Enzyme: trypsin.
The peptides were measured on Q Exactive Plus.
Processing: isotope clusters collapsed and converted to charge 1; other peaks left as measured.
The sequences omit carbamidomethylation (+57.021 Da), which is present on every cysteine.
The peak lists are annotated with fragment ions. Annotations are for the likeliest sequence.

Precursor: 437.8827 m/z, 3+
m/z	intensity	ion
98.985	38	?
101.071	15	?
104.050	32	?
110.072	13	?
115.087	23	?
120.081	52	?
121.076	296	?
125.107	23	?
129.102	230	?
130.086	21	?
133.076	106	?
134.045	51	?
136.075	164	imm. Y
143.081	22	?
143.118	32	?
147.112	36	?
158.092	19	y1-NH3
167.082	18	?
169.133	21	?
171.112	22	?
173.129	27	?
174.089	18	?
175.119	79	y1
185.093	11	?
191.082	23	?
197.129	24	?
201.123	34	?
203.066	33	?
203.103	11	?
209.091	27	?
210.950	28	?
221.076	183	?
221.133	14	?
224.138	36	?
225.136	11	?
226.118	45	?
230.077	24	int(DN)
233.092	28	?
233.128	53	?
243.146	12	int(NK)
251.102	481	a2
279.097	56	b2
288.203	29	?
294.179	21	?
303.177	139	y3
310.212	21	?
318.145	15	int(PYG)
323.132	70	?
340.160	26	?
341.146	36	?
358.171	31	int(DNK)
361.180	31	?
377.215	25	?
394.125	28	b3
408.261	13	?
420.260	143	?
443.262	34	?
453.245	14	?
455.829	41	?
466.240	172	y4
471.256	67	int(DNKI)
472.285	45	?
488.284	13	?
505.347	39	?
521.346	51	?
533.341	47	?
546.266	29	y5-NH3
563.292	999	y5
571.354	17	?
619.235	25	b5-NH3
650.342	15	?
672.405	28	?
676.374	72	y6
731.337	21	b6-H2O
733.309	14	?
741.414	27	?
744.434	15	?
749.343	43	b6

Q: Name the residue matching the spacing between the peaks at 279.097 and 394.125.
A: gap=115.028; residue=aspartate (D); residue mass=115.027

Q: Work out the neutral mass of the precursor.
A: The m/z less the proton mass (1.00728), all multiplied by 3, is 1310.626 Da.

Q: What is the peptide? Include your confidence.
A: DYDNKIPYGAR, high, 99%

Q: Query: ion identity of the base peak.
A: m/z: 563.292 | Ion: y5 | Description: the last 5 residues (PYGAR), charge 1+

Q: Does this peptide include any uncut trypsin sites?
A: The missed-cleavage count is 1, with no cut after K5.